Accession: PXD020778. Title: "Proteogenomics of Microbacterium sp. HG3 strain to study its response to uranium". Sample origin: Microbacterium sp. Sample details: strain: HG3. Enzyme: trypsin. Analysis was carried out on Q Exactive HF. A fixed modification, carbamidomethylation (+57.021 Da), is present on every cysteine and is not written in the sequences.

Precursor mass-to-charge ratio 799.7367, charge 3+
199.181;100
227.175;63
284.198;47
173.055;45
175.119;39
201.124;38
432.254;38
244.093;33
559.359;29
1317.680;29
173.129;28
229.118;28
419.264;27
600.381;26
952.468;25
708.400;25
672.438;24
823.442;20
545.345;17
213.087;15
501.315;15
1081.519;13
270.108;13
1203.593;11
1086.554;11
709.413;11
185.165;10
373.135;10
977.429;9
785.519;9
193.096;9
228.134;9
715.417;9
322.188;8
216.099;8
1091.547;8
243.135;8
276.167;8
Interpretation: LLGYPDRSATELEEDYLGVTR
Chance of being right: 99%
Modified residues: none
Formula: C105H165N27O37
Theoretical neutral mass: 2396.1860 Da
Bonds covered: 11 of 20
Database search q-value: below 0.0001
Measured neutral mass: 2396.188 Da
Assigned peaks: internal-VT-CO = 173.13 | y1 = 175.12 | a2 = 199.18 | internal-VT = 201.12 | internal-PD = 213.09 | b2 = 227.18 | internal-EL = 243.14 | y2 = 276.17 | b3 = 284.20 | y4 = 432.25 | y5 = 545.35 | y6 = 708.40 | y7 = 823.44 | y8 = 952.47 | y9 = 1081.52 | b11 = 1203.59
Another precursor seems to contribute: GPDEVLLLDEPDNYLDVPTKR (3+, m/z 800.08): b3 = 270.11 | y4 = 501.32 | y5 = 600.38 | y11 = 1317.68